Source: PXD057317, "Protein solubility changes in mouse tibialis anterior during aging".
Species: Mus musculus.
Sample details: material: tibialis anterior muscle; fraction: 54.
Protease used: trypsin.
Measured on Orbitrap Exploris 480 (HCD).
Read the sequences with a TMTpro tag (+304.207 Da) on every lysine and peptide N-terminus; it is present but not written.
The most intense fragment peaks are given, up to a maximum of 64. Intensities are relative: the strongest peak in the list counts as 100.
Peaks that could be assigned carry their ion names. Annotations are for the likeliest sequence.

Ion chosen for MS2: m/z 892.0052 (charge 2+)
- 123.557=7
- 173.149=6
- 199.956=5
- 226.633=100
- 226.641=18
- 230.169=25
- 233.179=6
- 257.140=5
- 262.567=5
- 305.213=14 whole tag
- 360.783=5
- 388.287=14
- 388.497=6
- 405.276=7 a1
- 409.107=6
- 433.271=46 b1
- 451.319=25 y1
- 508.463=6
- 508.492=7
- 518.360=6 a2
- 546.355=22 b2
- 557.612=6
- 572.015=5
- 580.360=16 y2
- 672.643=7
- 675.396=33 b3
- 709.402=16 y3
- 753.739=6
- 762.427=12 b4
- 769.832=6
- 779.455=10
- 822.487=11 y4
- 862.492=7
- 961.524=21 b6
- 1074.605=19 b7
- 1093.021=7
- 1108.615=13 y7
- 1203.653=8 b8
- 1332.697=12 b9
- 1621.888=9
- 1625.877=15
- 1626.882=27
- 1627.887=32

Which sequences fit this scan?
QLESQALEEK, probability 0.99

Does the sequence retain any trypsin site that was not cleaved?
Missed cleavages: none.